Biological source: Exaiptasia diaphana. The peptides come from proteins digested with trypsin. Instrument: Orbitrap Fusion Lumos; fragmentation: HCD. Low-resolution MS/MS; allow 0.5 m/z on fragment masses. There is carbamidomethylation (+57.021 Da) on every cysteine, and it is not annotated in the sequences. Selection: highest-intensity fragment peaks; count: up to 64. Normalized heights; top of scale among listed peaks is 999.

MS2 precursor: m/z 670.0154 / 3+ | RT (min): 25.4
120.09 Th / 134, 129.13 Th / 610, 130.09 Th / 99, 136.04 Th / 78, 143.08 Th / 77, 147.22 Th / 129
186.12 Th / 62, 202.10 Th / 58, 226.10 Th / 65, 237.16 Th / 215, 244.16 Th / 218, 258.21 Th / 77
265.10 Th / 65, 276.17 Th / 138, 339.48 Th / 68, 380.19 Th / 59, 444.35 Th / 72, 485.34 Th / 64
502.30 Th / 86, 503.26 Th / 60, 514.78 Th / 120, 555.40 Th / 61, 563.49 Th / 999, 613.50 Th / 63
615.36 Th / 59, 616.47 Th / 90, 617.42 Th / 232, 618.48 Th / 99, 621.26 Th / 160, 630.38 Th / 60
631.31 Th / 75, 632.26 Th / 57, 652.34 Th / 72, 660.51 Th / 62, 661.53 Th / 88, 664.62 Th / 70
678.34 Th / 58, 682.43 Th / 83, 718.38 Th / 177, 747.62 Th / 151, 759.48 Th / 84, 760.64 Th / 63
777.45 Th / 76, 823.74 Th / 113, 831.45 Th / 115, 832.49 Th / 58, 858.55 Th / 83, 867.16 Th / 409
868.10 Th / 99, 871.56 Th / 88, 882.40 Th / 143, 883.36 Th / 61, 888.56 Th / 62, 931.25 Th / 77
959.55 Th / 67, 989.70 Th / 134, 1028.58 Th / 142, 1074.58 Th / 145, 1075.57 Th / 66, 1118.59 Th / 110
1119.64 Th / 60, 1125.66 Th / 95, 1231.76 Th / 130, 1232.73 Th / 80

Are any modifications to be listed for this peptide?
No, none.

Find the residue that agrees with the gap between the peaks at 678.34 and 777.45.
With a residue mass of 99.07, valine (V) matches the gap of 99.11.

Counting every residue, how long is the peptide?
17 amino acid residues.

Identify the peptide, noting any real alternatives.
FKSNSNVLETEKQNLEK
ID confidence: 99%

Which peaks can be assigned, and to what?
129.13  y_1-H2O
867.16  y_15^2+ or b_15^2+
621.26  y_16^3+
276.17  y_2
989.70  y_8
120.09  imm. F
1231.76  y_10
147.22  y_1
823.74  y_14^2+
1118.59  y_9
616.47  y_10^2+ or b_11-H2O^2+
871.56  y_7-NH3
759.48  y_6
1232.73  y_10 M+1
931.25  y_16^2+
777.45  b_7
631.31  y_5
485.34  y_4-H2O
888.56  y_7
1119.64  y_9 M+1
678.34  b_6

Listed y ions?
y1, y2, y5, y6, y7, y8, y9, y10, y14 and y16.

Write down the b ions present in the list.
b6 and b7.

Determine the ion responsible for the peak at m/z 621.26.
Peak m/z 621.26 -> y_16^3+: the last 16 residues (KSNSNVLETEKQNLEK), charge 3+.

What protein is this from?
Rootletin-like coiled-coil domain-containing protein (A0A913X998), residues 635 to 651.